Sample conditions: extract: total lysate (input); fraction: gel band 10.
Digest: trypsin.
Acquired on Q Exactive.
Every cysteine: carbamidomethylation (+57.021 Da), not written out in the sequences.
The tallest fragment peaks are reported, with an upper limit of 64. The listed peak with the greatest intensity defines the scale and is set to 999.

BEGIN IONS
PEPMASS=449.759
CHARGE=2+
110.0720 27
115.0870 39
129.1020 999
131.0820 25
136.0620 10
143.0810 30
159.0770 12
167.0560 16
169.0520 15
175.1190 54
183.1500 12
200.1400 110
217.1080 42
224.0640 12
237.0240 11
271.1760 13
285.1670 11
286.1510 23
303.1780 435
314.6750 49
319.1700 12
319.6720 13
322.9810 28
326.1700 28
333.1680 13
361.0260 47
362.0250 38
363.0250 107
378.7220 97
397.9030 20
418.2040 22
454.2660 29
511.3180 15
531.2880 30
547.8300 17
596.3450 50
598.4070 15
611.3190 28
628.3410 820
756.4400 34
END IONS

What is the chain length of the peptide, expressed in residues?
It has 8 residues.

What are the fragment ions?
175.12 → y1 +R
303.18 → y2 +Q
418.20 → y3 +D
531.29 → y4 +I
628.34 → y5 +P
314.68 → y5^2
756.44 → y6 +K
378.72 → y6^2
143.08 → b2 +AA
271.18 → b3 +K
596.35 → b6 +PID
285.17 → y2-H2O
286.15 → y2-NH3
611.32 → y5-NH3
115.09 → a2
200.14 → AK internal
326.17 → PID internal
454.27 → KPID internal

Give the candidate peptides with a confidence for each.
- AAKPIDQR | very strong

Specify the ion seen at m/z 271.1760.
m/z 271.1760 corresponds to b3, i.e. the first 3 residues (AAK), charge 1+.

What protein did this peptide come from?
Citrate synthase (gltA, A0AAW9CW84, Burkholderia thailandensis), residues 426 to 433.

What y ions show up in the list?
y1, y2, y3, y4, y5 and y6.